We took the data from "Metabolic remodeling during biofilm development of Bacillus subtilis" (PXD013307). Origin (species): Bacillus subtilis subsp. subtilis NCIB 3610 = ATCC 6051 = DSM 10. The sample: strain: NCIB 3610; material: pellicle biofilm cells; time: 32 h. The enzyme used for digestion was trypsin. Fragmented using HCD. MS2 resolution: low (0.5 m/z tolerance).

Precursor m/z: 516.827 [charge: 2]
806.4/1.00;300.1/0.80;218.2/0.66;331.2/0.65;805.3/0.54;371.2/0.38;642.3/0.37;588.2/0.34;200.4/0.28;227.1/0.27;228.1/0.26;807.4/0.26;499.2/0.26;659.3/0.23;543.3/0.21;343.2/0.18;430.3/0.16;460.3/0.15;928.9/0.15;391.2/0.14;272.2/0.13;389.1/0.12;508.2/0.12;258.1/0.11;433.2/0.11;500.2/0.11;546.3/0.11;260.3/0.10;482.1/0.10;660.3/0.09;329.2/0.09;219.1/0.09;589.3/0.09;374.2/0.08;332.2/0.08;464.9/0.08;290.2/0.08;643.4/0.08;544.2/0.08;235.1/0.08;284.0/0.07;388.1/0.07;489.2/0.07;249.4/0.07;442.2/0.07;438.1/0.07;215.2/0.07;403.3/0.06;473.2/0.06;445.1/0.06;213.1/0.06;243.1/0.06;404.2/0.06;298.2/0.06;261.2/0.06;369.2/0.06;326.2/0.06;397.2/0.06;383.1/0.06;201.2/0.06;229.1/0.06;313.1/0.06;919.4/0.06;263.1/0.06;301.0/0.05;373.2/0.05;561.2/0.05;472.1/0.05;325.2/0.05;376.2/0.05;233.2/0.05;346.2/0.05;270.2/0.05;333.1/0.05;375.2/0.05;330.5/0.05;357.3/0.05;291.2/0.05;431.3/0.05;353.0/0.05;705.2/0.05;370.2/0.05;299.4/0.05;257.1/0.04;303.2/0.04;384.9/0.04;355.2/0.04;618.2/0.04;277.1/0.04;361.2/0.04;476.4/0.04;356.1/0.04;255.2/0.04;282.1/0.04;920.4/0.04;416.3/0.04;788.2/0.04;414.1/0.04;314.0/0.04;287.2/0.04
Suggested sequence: NLYVIGLIK (prob. 0.99)
Mods: none; Explained intensity: 16%; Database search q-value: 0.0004; Protein's organism: Bacillus subtilis; Residues whose order the peaks leave open: N1-L2, G6-L7, I8-K9
Marked peaks: [(260.3, "y2"), (430.3, "y4"), (543.3, "y5"), (272.2, "y5²⁺"), (642.3, "y6"), (805.3, "y7"), (391.2, "b3"), (243.1, "y2-NH3"), (374.2, "b3-NH3"), (472.1, "b4-H2O"), (473.2, "b4-NH3"), (431.3, "y4 M+1"), (544.2, "y5 M+1")]